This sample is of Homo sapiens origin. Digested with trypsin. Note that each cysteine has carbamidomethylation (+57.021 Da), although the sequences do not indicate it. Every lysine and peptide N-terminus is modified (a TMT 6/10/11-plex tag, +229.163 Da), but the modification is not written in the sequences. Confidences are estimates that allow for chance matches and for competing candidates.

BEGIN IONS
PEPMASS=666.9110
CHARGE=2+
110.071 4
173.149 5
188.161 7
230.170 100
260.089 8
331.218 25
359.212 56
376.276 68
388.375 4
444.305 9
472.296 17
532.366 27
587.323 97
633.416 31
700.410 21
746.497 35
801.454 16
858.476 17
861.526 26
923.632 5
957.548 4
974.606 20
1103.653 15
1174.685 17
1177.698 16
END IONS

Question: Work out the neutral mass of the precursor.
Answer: Neutral mass = 2 × (m/z − 1.00728) = 1331.807 Da.

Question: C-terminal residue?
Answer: K (lysine).

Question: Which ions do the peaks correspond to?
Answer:
376.276: y(1)
532.366: y(3)
633.416: y(4)
746.497: y(5)
861.526: y(6)
974.606: y(7)
359.212: b(1)
472.296: b(2)
587.323: b(3)
700.410: b(4)
801.454: b(5)
858.476: b(6)
957.548: b(7)
331.218: a(1)
444.305: a(2)
230.170: tag ion

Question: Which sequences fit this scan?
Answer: EIDLTGVK
How sure: 0.99

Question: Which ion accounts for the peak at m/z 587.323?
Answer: mz=587.323; ion=b(3); description=the first 3 residues (EID), charge 1+

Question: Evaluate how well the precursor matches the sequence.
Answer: With a calculated m/z of 666.9106, the error comes to +0.6 ppm.

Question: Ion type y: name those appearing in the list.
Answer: y1, y3, y4, y5, y6 and y7.

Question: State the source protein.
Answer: Isochorismatase domain-containing protein 1 (ISOC1, Q96CN7), residues 170 to 177.